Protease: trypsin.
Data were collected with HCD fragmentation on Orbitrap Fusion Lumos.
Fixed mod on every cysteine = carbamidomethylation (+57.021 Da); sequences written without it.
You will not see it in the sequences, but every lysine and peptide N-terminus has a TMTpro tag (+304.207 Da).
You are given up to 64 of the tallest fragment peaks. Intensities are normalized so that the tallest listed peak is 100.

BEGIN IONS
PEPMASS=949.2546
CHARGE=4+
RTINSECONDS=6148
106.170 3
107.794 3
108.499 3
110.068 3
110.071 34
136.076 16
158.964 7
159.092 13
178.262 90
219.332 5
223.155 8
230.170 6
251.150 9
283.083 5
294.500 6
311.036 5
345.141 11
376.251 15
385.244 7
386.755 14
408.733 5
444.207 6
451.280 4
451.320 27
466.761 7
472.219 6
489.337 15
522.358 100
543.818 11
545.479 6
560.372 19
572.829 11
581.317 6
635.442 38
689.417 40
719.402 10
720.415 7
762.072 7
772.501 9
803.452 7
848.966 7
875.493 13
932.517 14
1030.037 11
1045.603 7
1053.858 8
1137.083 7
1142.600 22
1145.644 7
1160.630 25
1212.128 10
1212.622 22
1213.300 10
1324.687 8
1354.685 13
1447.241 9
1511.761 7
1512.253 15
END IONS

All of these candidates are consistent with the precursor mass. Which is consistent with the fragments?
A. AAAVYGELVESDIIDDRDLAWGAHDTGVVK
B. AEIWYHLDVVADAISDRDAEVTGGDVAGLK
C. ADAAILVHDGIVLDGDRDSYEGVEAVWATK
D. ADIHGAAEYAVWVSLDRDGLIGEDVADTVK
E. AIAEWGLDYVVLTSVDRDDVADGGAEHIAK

E fits best. Count the b and y ions that match: 3 for A, 2 for B, 2 for C, 2 for D and 22 for E.

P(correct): 0.99
Annotated peaks: Imm-H (110.071); Imm-Y (136.076); Imm-W (159.092); internal HI-CO (223.155); internal HI (251.150); b1 (376.251); y4^2 (386.755); y5^2 (451.280); y1 (451.320); internal WGLD (472.219); b2 (489.337); y2 (522.358); y8^2 (543.818); b3 (560.372); y3 (635.442); b4 (689.417); y4 (772.501); b5 (875.493); b6 (932.517); y17^2 (1030.037); b7 (1045.603); b27^3 (1053.858); y19^2 (1137.083); b8 (1160.630); b19^2 (1212.128); b19^2 isotope (1212.622); b22^2 (1354.685); b25^2 (1447.241); b26^2 (1511.761); b26^2 isotope (1512.253)